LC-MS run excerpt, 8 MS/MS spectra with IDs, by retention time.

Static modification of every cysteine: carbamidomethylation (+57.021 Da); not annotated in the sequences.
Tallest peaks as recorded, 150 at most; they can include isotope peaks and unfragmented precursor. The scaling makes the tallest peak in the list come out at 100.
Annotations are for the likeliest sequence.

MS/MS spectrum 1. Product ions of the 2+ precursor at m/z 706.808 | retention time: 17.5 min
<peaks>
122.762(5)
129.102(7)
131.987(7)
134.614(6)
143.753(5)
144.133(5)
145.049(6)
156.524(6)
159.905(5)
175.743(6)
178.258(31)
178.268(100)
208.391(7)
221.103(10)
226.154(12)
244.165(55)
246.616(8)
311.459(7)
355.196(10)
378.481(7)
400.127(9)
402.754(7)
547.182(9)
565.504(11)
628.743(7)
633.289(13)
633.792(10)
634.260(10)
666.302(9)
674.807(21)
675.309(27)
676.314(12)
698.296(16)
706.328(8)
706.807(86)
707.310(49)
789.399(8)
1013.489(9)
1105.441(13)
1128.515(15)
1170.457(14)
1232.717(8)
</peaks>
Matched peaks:
129.102 y1-H2O
221.103 b2-CH4SO
226.154 y2-H2O
244.165 y2
355.196 y3-H2O
400.127 b3
633.289 y11++
633.792 y11++ M+1
674.807 precursor-CH4SO++
675.309 precursor-CH4SO++ M+1
698.296 precursor-NH3++
706.807 precursor++
707.310 precursor++ M+1
789.399 y7
1013.489 y9
1128.515 y10
Rank 1: M[+15.9949]HDSHLSSEEPK, 90%
Calculated mass: 1411.6038 Da | Bond coverage: 5 of 11 | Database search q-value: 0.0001

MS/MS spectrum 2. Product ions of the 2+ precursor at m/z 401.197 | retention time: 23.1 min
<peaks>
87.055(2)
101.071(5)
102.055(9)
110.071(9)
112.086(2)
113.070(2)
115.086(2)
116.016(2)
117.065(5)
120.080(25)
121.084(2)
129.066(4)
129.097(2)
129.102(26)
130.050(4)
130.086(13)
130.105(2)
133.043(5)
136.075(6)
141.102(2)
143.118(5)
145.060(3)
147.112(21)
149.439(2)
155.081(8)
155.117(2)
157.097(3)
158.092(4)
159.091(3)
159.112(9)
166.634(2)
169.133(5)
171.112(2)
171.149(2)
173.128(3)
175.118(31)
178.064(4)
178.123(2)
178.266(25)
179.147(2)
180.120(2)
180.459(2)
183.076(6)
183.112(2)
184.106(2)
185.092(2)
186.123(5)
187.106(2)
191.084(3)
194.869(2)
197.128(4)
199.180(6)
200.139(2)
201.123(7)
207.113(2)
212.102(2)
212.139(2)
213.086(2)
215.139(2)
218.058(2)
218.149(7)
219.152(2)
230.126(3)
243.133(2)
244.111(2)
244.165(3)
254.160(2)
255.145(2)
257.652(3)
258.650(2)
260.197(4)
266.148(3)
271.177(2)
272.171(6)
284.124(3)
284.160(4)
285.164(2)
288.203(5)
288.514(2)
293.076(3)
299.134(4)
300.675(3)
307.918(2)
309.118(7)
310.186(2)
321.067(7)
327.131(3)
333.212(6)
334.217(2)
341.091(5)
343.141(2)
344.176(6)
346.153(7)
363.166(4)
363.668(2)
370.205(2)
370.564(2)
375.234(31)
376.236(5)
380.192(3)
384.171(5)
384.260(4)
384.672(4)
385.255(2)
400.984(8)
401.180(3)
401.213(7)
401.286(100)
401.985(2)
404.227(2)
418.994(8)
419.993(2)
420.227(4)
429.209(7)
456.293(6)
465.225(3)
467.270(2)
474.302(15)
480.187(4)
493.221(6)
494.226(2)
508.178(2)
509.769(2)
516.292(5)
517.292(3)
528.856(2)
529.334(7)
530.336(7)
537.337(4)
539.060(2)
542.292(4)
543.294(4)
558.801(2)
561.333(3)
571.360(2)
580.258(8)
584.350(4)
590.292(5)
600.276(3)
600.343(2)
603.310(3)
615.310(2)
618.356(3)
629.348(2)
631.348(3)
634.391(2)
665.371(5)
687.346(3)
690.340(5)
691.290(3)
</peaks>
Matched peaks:
87.055 a1
129.102 y1-H2O
130.086 y1-NH3
130.105 y1-H2O M+1
147.112 y1
159.091 imm. W
184.106 a2
200.139 y2-H2O
201.123 y2-NH3
212.102 b2
218.149 y2
219.152 y2 M+1
299.134 a3
309.118 b3-H2O
327.131 b3
344.176 y6++
404.227 y3
590.292 y5
687.346 y6
Rank 1: NPDAWAK, 90%
Calculated mass: 800.3817 Da | Bond coverage: 6 of 6 | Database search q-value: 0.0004

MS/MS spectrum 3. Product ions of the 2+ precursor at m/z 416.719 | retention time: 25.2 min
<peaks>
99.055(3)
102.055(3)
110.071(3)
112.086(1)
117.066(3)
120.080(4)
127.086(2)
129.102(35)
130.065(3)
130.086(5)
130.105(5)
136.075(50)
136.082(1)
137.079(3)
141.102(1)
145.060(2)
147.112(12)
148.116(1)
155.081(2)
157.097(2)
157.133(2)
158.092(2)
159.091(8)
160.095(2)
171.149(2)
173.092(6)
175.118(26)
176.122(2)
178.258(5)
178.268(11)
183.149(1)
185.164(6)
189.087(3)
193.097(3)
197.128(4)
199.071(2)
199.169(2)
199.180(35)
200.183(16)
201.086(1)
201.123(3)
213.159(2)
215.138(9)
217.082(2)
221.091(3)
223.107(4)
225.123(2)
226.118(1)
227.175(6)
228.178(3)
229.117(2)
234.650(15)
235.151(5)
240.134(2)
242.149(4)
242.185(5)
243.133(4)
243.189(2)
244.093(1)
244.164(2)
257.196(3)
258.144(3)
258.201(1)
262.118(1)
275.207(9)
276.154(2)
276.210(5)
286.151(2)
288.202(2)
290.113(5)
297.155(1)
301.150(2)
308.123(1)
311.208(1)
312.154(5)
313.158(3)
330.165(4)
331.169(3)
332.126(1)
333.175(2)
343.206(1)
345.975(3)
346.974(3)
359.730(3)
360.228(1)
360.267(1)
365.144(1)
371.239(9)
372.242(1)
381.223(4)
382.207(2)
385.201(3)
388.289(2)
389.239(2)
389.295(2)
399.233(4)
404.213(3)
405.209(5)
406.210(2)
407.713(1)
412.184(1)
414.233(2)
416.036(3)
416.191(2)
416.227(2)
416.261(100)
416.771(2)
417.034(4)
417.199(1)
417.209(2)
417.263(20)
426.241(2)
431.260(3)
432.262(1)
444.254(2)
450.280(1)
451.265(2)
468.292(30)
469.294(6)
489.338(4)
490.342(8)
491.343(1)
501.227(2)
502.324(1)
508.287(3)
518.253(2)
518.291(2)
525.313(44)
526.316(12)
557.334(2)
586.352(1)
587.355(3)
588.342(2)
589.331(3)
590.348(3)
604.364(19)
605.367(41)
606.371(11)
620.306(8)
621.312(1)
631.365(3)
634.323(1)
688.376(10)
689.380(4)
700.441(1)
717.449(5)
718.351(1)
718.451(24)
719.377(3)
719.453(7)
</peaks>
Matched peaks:
112.086 imm. R-NH3
117.066 a2
136.075 imm. Y
137.079 imm. Y M+1
145.060 b2
158.092 y1-NH3
175.118 y1
176.122 y1 M+1
234.650 y4++
235.151 y4++ M+1
290.113 b3-H2O
308.123 b3
365.144 b4
371.239 y3
372.242 y3 M+1
407.713 precursor-H2O++
450.280 y4-H2O
451.265 y4-NH3
468.292 y4
469.294 y4 M+1
508.287 y5-NH3
525.313 y5
526.316 y5 M+1
688.376 y6
689.380 y6 M+1
Rank 1: GSYGPPVR, 99%
Calculated mass: 831.4239 Da | Bond coverage: 5 of 7 | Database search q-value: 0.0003
Further peaks fit a co-eluting peptide: KGDLQWNAGEK/3 at m/z 415.88, with y1 147.112, y2 276.154, b3 301.150, y3 333.175, y4 404.213, b4 414.233, y5 518.253

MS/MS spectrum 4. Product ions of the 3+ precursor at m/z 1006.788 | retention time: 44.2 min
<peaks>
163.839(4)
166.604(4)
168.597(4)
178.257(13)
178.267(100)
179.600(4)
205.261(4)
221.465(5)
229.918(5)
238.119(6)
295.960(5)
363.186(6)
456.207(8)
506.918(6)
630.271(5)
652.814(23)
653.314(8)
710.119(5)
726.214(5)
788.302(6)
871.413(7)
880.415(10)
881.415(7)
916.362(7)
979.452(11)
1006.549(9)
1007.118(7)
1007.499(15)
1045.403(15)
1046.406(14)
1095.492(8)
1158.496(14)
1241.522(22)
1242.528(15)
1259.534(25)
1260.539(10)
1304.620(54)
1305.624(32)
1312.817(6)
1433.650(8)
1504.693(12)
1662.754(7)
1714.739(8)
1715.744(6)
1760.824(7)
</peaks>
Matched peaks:
363.186 y3
456.207 internal-PSAAE
630.271 b10++
652.814 y11++
653.314 y11++ M+1
788.302 b6
871.413 y16-H2O++
880.415 y16++
916.362 b7
979.452 y8
1045.403 b8
1046.406 b8 M+1
1158.496 b9
1241.522 b10-H2O
1242.528 b10-H2O M+1
1259.534 b10
1260.539 b10 M+1
1304.620 y11
1305.624 y11 M+1
1433.650 y12
1504.693 y13
1662.754 y15
1714.739 b15
1715.744 b15 M+1
Rank 1: MEFHDQQELTPSAAEPLDTKEEESEK, 90%
Calculated mass: 3017.3448 Da | Bond coverage: 11 of 25 | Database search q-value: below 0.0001

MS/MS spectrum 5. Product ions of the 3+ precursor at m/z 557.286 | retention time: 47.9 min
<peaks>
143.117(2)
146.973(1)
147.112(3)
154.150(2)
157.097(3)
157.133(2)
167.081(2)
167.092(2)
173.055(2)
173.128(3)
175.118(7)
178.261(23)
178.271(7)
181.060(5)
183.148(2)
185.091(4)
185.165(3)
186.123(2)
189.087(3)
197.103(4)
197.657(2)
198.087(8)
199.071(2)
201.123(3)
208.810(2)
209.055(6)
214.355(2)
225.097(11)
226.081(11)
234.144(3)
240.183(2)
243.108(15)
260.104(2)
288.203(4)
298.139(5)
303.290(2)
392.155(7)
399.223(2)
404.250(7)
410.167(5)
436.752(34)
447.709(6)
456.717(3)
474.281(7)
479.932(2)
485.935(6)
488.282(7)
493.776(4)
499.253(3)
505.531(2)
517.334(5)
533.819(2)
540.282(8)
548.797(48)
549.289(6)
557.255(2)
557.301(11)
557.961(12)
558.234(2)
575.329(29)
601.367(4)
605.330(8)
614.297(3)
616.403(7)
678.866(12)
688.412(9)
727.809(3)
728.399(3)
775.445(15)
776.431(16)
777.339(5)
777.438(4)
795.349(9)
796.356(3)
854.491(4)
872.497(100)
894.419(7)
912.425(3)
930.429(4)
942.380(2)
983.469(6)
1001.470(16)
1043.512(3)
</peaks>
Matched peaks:
147.112 y1
234.144 y2
404.250 y4
447.709 b8++
517.334 y5
616.403 y6
776.431 y7
777.339 b7-H2O
777.438 y7 M+1
795.349 b7
796.356 b7 M+1
894.419 b8
Rank 1: KFTTDDSVCVLGISK, 90%
Calculated mass: 1668.8393 Da | Bond coverage: 7 of 14 | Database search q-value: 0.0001
Further peaks fit a co-eluting peptide: QNPSITWIR/2 at m/z 557.80, with y1 175.118, b2 243.108, y2 288.203, y3 474.281, y4 575.329, y5 688.412, y6 775.445, y7 872.497

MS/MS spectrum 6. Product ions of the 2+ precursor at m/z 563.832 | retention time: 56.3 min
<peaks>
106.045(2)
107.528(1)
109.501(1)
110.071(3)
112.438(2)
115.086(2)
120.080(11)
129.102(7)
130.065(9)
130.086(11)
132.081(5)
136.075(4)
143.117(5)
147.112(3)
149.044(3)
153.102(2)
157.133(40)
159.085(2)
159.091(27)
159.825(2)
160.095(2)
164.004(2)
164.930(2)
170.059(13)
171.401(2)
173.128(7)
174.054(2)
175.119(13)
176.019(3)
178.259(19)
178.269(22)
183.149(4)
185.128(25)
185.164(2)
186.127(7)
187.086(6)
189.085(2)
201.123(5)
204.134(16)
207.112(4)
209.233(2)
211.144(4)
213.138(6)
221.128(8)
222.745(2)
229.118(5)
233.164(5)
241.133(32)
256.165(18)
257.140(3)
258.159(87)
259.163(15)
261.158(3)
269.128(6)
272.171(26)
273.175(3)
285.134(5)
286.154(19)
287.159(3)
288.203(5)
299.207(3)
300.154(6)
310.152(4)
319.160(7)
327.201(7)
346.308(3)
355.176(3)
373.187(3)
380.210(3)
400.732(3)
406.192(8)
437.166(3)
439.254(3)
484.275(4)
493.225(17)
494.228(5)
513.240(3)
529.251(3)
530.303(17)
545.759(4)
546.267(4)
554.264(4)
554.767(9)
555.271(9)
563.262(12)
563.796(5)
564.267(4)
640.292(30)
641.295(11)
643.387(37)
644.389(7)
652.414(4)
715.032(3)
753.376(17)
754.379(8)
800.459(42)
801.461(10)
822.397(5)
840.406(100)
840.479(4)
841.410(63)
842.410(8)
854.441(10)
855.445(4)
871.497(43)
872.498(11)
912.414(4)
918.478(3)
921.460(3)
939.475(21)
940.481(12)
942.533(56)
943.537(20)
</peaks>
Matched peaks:
129.102 y1-H2O
130.086 y1-NH3
147.112 y1
157.133 a2
185.128 b2
201.123 y2-NH3
256.165 b3
299.207 a4
327.201 b4
400.732 y9++
800.459 y9
801.461 y9 M+1
871.497 y10
872.498 y10 M+1
942.533 y11
943.537 y11 M+1
Rank 1: ALAAAAPASGKAK, 90%
Calculated mass: 1125.6506 Da | Bond coverage: 4 of 12 | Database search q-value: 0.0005
Further peaks fit a co-eluting peptide: WVSIFSSDGK/2 at m/z 563.28, with y2 204.134, b2 286.154, y3 319.160, b3 373.187, y4 406.192, y5 493.225, y6 640.292, y7 753.376, y8 840.406, y9 939.475

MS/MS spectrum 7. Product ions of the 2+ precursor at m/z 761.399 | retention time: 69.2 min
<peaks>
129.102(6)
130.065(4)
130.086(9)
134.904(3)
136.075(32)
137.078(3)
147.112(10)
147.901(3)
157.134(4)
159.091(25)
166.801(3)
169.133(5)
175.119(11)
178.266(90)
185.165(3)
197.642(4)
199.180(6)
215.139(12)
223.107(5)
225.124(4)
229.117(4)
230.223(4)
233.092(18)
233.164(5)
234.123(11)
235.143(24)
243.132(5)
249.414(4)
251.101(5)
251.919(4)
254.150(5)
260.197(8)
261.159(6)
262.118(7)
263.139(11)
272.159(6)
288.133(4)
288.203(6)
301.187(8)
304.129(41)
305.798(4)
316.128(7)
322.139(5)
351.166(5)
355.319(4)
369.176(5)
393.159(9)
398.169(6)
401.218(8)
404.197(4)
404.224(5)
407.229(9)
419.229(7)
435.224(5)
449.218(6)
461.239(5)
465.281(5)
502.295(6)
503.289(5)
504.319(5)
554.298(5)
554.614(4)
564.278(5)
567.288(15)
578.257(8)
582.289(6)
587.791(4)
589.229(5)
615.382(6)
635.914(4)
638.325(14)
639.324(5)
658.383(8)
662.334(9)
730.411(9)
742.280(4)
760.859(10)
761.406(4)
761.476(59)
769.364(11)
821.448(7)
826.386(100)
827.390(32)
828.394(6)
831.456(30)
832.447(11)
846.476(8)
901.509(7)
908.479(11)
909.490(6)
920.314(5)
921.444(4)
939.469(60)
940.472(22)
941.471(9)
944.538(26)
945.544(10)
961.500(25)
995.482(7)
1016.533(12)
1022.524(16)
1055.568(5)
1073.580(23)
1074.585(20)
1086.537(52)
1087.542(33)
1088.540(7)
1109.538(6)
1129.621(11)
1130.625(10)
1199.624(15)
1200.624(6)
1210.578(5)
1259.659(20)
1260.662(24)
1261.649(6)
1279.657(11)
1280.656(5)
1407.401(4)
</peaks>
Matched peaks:
129.102 y1-H2O
130.086 y1-NH3
136.075 imm. Y
137.078 imm. Y M+1
147.112 y1
159.091 imm. W
235.143 a2
260.197 y2
263.139 b2
407.229 y7-H2O++
449.218 b3
502.295 y4
578.257 b4
615.382 y5
730.411 y6
831.456 y7
944.538 y8
945.544 y8 M+1
1055.568 y9-H2O
1073.580 y9
1074.585 y9 M+1
1259.659 y10
1260.662 y10 M+1
Rank 1: VYWELTDLNQIK, 99%
Calculated mass: 1520.7875 Da | Bond coverage: 9 of 11 | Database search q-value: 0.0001

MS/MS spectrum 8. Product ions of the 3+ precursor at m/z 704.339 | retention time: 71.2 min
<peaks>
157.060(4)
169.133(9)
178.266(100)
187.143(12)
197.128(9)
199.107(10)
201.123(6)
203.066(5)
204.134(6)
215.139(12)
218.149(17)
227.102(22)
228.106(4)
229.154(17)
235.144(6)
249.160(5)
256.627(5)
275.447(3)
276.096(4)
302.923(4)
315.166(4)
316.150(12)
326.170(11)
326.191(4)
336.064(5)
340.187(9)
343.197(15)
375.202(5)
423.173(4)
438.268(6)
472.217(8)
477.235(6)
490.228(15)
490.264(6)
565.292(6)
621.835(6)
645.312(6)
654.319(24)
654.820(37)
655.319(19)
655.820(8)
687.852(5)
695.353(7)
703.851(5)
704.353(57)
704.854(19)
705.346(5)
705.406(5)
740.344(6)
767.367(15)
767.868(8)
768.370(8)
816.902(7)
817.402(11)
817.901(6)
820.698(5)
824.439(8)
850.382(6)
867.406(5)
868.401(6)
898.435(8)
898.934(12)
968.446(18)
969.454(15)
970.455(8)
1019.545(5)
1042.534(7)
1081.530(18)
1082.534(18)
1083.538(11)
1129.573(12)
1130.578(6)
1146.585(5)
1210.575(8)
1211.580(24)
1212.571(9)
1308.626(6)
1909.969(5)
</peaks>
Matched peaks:
203.066 b2
204.134 y2
315.166 y3-NH3
316.150 b3
565.292 y11++
621.835 y12++
767.367 y14++
767.868 y14++ M+1
768.370 y14++ M+2
816.902 y15++
817.402 y15++ M+1
817.901 y15++ M+2
824.439 y8
898.435 y16++
898.934 y16++ M+1
1042.534 y10
1129.573 y11
1130.578 y11 M+1
Rank 1: SDIYVCMISFAHNVAAQGK, 90%
Calculated mass: 2109.9976 Da | Bond coverage: 9 of 18 | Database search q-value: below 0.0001

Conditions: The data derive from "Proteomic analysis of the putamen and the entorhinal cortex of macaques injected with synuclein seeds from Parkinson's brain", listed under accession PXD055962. The sample: organism: Papio (baboon). Cleaved with trypsin. Instrument: Orbitrap Fusion Lumos; fragmentation: HCD.